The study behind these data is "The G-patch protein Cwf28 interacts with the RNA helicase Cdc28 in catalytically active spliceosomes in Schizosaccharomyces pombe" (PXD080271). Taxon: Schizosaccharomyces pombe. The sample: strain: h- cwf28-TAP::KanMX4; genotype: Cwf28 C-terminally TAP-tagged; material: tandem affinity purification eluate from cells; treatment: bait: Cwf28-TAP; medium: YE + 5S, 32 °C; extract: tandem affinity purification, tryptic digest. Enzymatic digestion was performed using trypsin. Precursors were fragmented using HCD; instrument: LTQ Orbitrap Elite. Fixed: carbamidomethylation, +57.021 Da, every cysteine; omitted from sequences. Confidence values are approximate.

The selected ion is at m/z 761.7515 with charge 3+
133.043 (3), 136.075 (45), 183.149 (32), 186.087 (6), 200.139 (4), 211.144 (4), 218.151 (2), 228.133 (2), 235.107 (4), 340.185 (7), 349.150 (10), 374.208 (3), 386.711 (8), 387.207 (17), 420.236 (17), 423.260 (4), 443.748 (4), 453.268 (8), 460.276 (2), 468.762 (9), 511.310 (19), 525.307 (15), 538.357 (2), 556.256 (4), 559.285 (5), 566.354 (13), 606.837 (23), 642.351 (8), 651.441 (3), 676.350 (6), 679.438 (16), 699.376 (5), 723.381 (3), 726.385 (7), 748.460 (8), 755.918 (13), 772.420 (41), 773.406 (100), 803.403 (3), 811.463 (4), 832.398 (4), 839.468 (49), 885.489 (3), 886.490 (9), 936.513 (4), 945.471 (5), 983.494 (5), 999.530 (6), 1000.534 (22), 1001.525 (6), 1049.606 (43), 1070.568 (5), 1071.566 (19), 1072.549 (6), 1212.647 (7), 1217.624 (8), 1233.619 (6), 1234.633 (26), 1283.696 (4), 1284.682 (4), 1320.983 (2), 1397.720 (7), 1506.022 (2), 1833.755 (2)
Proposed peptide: IPEIILCPIYANLPSELQ(deam)AK (75%); alternatively PIEIILCPIYANLPSELQ(deam)AK (20%)
The peaks leave doubt about the order of one residue pair.
Precursor neutral mass: 2282.233 Da
Identified fragments for the first candidate: imm. C(cam) (133.043), imm. Y (136.075), a2+ (183.149), internal-AN (186.087), y2-H2O+ (200.139), b2+ (211.144), y2+ (218.151), internal-NL (228.133), internal-YA (235.107), b3+ (340.185), internal-YAN (349.150), internal-PIY (374.208), y7++ (387.207), y8++ (443.748), b4+ (453.268), y4+ (460.276), a5+ (538.357), internal-PSELQ(deam) (556.256), internal-PIYAN (559.285), b5+ (566.354), a6+ (651.441), y6+ (676.350), b6+ (679.438), internal-PEIILC (726.385), y7+ (773.406), b7+ (839.468), y8+ (886.490), b8+ (936.513), y9-NH3+ (983.494), y9+ (1000.534), b9+ (1049.606), y10+ (1071.566), y11-NH3+ (1217.624), y11+ (1234.633), b11+ (1283.696)